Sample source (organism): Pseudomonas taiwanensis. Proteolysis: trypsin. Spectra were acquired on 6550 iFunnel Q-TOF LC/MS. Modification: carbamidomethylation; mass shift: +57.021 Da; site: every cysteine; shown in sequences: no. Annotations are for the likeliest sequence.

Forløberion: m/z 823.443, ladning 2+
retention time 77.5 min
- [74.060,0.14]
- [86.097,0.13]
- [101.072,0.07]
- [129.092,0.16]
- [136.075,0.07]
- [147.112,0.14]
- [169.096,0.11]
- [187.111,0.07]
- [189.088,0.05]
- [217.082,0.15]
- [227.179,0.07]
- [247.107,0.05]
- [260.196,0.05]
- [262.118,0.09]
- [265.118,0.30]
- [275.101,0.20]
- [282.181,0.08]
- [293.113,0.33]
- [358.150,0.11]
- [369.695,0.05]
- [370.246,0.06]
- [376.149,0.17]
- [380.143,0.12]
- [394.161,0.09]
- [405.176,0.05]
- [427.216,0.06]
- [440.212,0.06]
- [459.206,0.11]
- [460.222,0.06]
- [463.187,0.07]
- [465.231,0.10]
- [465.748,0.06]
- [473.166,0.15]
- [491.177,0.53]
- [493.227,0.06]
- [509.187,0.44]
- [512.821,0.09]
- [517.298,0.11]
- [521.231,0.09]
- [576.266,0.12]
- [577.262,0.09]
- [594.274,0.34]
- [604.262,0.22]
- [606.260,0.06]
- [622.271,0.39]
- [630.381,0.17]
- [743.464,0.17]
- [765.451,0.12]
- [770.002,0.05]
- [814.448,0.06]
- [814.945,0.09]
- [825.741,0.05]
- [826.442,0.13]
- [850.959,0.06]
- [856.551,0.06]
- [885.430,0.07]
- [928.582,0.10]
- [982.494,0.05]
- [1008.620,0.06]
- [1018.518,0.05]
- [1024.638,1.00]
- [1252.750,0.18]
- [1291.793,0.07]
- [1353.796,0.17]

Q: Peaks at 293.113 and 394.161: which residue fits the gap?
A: Gap: 101.048 | Match: threonine (T) | Residue mass: 101.048

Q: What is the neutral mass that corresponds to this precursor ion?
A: First m/z − 1.00728, then × 2: 1644.871 Da.

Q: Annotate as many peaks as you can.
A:
ion	m/z
y1+	147.11
y2+	260.20
y4+	517.30
y5+	630.38
y6+	743.46
y7+	856.55
y9+	1024.64
y9++	512.82
y11+	1252.75
y12+	1353.80
b2+	293.11
b3+	394.16
b4+	509.19
b5+	622.27
y3-H2O+	370.25
b2-H2O+	275.10
b3-H2O+	376.15
b4-H2O+	491.18
b5-H2O+	604.26
b8-H2O+	885.43
a2+	265.12
a5+	594.27
prec-H2O++	814.45
prec-NH3++	814.95
int(PA)	169.10
int(TD-CO)	189.09
int(TD)	217.08
int(LPA)	282.18
int(YTD)	380.14
int(TDLP)	427.22
int(YTDL)	493.23
T immonium	74.06
L/I immonium	86.10
Q immonium	101.07
Y immonium	136.08

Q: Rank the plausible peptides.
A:
  EYTDLPALLLEQIK (high, 90%)

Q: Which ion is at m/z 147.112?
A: The peak at m/z 147.112 is y1+: the last residue (K), charge 1+.